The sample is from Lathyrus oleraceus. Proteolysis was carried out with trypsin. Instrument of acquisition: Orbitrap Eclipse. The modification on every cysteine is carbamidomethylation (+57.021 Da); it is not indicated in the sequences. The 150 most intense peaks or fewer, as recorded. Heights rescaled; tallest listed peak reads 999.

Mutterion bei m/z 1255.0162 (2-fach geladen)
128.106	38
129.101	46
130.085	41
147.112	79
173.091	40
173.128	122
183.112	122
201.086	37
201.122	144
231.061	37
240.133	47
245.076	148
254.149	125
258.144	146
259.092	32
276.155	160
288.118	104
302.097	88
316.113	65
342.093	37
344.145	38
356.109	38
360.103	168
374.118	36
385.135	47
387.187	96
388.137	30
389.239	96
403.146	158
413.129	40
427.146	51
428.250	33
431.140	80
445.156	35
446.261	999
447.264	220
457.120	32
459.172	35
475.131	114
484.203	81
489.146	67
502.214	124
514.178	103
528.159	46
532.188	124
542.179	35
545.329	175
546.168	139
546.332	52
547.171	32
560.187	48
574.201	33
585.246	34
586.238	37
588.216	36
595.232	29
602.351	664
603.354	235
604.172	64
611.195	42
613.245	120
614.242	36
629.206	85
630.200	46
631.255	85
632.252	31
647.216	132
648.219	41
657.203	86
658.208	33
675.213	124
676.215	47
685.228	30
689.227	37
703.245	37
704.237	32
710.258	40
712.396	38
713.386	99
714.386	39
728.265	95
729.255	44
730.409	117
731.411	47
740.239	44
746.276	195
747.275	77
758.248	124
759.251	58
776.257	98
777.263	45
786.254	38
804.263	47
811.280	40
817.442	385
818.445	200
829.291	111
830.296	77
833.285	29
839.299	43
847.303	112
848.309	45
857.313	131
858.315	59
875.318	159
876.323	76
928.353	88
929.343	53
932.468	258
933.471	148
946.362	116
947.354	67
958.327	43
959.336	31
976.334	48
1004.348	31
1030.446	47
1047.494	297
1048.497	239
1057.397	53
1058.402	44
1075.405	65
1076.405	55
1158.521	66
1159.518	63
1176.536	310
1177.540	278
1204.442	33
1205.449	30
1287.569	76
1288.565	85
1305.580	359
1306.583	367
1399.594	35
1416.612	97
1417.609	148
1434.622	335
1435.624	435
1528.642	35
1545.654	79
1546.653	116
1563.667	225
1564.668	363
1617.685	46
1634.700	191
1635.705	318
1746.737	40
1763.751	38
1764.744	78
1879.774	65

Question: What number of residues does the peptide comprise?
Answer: Residues: 23.

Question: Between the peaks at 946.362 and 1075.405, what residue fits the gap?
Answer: Between the peaks lies a gap of 129.043, matching glutamate (E), for which the residue mass is 129.043.

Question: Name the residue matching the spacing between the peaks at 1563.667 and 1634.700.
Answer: Here the gap is 71.033, a match for alanine (A) with its residue mass of 71.037.

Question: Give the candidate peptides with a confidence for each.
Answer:
#1 VTADDEDEAEEEEDDSQGVGLEK - 99%

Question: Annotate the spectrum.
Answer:
129.101,y1-H2O
130.085,y1-NH3
147.112,y1
173.091,internal-TA
173.128,a2
183.112,b2-H2O
201.086,internal-EA
201.122,b2
231.061,internal-DD
245.076,internal-DE
254.149,b3-H2O
258.144,y2-H2O
259.092,internal-EE
276.155,y2
288.118,internal-TAD
302.097,internal-ADD
316.113,internal-DEA
342.093,internal-DDE-H2O
356.109,internal-EDE-H2O
360.103,internal-DDE
374.118,internal-EDE
387.187,b4
388.137,internal-EEE
389.239,y3
403.146,internal-TADD
428.250,y4-H2O
431.140,internal-ADDE
445.156,internal-EDEA
446.261,y4
447.264,y4 isotope
459.172,internal-EAEE
475.131,internal-DDED
484.203,b5-H2O
489.146,internal-DEDE
502.214,b5
545.329,y5
546.332,y5 isotope
602.351,y6
603.354,y6 isotope
613.245,b6-H2O
631.255,b6
712.396,y7-H2O
713.386,y7-NH3
714.386,y7-NH3 isotope
730.409,y7
731.411,y7 isotope
817.442,y8
818.445,y8 isotope
857.313,b8-H2O
858.315,b8-H2O isotope
875.318,b8
876.323,b8 isotope
928.353,b9-H2O
932.468,y9
933.471,y9 isotope
946.362,b9
1047.494,y10
1048.497,y10 isotope
1057.397,b10-H2O
1058.402,b10-H2O isotope
1075.405,b10
1076.405,b10 isotope
1158.521,y11-H2O
1159.518,y11-H2O isotope
1176.536,y11
1177.540,y11 isotope
1204.442,b11
1205.449,b11 isotope
1287.569,y12-H2O
1288.565,y12-H2O isotope
1305.580,y12
1306.583,y12 isotope
1416.612,y13-H2O
1417.609,y13-H2O isotope
1434.622,y13
1435.624,y13 isotope
1545.654,y14-H2O
1546.653,y14-H2O isotope
1563.667,y14
1564.668,y14 isotope
1617.685,y15-NH3
1634.700,y15
1635.705,y15 isotope
1763.751,y16
1764.744,y16 isotope

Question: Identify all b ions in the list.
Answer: b2, b4, b5, b6, b8, b9, b10 and b11.

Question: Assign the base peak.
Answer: What appears at m/z 446.261 is y4, namely the last 4 residues (GLEK), charge 1+.